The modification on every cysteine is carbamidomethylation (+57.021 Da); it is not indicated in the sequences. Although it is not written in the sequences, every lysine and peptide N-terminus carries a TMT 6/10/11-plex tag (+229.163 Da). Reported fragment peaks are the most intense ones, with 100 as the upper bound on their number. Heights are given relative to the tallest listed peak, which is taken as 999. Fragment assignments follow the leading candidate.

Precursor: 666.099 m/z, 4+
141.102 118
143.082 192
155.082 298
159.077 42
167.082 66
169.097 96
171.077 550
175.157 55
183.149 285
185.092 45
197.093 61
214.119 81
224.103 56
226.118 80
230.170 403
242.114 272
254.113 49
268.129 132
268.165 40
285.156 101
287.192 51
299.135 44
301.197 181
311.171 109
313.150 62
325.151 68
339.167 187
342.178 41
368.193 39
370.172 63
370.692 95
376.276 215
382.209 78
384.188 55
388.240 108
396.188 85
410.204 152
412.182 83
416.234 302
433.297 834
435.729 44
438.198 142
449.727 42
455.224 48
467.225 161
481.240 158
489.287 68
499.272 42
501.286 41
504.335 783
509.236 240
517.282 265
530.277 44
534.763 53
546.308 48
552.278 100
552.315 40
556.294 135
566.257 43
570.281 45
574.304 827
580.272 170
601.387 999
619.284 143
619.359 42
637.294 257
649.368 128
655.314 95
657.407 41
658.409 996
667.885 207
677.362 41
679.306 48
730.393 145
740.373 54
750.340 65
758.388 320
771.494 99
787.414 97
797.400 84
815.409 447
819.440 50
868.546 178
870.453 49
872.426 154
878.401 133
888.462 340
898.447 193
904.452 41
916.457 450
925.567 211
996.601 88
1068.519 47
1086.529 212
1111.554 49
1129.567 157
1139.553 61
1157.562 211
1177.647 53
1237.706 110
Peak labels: internal PA-CO at 141.102, internal AA at 143.082, internal GP at 155.082, internal TG at 159.077, internal PS-H2O at 167.082, internal PA at 169.097, internal P[+15.9949]G at 171.077, internal PS at 185.092, internal GPS-H2O at 224.103, internal AGP at 226.118, whole tag at 230.170, internal GPS at 242.114, internal P[+15.9949]GP at 268.129, internal GPI at 268.165, b1 at 287.192, internal GPSG at 299.135, y4^2+ at 301.197, internal P[+15.9949]GAA at 313.150, internal GPP[+15.9949]G at 325.151, internal AP[+15.9949]GP at 339.167, internal P[+15.9949]GAAG at 370.172, y1 at 376.276, a2 at 388.240, internal PP[+15.9949]GAA at 410.204, internal P[+15.9949]GAP[+15.9949]G at 412.182, b2 at 416.234, y2 at 433.297, internal P[+15.9949]GPP[+15.9949]G at 438.198, internal PP[+15.9949]GAAG at 467.225, a3 at 489.287, b3-H2O at 499.272, y3 at 504.335, internal P[+15.9949]GAP[+15.9949]GP at 509.236, b3 at 517.282, a4 at 546.308, b4-H2O at 556.294, b4 at 574.304, y4 at 601.387, y12^2+ at 619.359, y5 at 658.409, y13^2+ at 667.885, a6 at 730.393, b6-H2O at 740.373, b6 at 758.388, y6 at 771.494, a7 at 787.414, b7-H2O at 797.400, b7 at 815.409, y7 at 868.546, a8 at 888.462, b8-H2O at 898.447, b8 at 916.457, y8 at 925.567, y9 at 996.601, b10-H2O at 1068.519, b10 at 1086.529, a11 at 1129.567, b11-H2O at 1139.553, b11 at 1157.562, y12 at 1237.706
Top candidate: GETGPSGTP[+15.9949]GAP[+15.9949]GPP[+15.9949]GAAGPIGPAGK
Chance of being right: 0.70
Lower-ranked matches: none

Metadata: Source organism: Danio rerio. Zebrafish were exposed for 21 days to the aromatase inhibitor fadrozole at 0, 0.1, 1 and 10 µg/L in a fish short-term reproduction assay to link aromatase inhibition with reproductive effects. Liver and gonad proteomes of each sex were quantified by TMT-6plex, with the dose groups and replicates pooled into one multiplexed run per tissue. Conditions of this sample: material: testis; time: 21 days exposure. Proteins were subjected to digestion with trypsin. Instrument: Q Exactive.